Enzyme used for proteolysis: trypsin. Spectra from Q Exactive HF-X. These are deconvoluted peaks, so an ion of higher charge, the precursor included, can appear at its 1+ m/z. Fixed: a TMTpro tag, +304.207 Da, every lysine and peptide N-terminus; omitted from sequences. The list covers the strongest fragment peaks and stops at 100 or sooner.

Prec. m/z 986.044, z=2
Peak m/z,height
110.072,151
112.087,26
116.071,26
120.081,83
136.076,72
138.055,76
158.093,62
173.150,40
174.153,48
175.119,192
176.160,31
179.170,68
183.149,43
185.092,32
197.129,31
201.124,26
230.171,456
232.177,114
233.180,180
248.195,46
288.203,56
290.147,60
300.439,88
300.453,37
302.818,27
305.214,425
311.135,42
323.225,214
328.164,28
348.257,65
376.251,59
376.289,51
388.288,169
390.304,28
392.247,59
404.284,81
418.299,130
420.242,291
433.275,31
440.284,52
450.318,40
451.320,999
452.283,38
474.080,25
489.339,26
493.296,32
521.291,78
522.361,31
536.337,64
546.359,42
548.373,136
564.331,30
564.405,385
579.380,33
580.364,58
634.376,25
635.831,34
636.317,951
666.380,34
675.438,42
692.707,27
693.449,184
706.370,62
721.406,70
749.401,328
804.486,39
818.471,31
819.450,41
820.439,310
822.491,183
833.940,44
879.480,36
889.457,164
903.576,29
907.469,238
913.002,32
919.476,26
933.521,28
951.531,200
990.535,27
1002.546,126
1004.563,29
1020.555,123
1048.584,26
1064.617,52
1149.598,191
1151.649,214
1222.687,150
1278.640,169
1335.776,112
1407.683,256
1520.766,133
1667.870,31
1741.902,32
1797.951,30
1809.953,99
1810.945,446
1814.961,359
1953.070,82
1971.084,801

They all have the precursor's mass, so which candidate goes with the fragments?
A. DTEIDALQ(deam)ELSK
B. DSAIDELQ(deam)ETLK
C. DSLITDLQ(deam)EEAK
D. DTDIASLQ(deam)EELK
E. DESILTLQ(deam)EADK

D
Matched b and y fragment ions: 4 for A, 5 for B, 4 for C, 20 for D and 7 for E.

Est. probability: 99%
Peak assignments: 201.124: int. SL, 305.214: tag ion, 392.247: a1, 420.242: b1, 451.320: y1, 493.296: a2, 521.291: b2, 564.405: y2, 636.317: b3, 675.438: y3-H2O, 693.449: y3, 721.406: a4, 749.401: b4, 804.486: y4-H2O, 820.439: b5, 822.491: y4, 879.480: a6, 889.457: b6-H2O, 907.469: b6, 933.521: y5-H2O, 951.531: y5, 1002.546: b7-H2O, 1020.555: b7, 1064.617: y6, 1149.598: b8, 1151.649: y7, 1222.687: y8, 1278.640: b9, 1335.776: y9, 1407.683: b10, 1520.766: b11, 1971.084: precursor